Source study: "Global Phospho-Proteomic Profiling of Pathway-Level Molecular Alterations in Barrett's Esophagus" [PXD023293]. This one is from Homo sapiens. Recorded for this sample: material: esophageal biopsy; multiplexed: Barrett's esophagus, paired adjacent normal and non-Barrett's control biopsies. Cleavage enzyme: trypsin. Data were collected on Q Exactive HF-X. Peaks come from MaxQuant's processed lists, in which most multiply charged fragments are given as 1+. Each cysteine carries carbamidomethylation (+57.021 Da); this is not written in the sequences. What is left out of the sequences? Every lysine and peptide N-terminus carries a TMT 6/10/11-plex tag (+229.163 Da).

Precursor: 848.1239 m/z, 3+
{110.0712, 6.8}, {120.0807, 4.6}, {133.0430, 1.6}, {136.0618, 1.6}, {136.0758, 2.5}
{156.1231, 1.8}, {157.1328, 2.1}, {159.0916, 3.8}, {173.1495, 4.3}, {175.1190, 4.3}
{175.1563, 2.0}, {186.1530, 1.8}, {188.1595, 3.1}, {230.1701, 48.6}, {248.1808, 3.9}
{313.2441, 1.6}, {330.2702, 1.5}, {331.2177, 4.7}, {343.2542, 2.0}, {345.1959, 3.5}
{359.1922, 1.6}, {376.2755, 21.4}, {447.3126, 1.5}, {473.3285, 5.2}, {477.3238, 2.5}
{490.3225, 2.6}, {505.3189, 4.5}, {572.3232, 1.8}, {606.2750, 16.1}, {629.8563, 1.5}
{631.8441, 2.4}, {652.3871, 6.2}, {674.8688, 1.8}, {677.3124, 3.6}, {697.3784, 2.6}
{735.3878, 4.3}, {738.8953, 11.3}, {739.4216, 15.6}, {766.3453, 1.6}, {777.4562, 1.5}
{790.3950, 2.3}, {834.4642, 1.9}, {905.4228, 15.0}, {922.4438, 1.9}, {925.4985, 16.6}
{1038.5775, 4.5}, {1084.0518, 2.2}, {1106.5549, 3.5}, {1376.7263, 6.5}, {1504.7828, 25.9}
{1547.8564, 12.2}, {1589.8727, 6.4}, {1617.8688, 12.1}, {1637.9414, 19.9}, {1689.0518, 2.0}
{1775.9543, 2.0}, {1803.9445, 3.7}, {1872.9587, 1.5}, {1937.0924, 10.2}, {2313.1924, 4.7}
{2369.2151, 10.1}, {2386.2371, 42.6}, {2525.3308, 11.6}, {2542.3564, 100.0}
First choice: TCDALDKNQIWSFEK
P(correct): 99%
Other candidates: none
PTMs: only the fixed ones
Chemical formula: C105[13C]12H183N24[15N]3O33S
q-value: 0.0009
Protein: Polypeptide N-acetylgalactosaminyltransferase 4 (GALNT4, Q8N4A0)
Location: 564-578
Measured neutral mass: 2541.350 Da
Peaks accounted for:
ion	m/z
y1	376.2755
y2	505.3189
y3	652.3871
y4	739.4216
y5	925.4985
y6	1038.5775
y9	1637.9414
y12	1937.0924
b1	331.2177
b3	606.2750
b4	677.3124
b5	790.3950
b6	905.4228
b7^2	631.8441
b8	1376.7263
b9	1504.7828
b10	1617.8688
b11	1803.9445
b14^2	1084.0518
b12-H2O	1872.9587
a10	1589.8727
a11	1775.9543
precursor	2542.3564
imm F	120.0807
imm C(cam)	133.0430
imm W	159.0916
tag ion	230.1701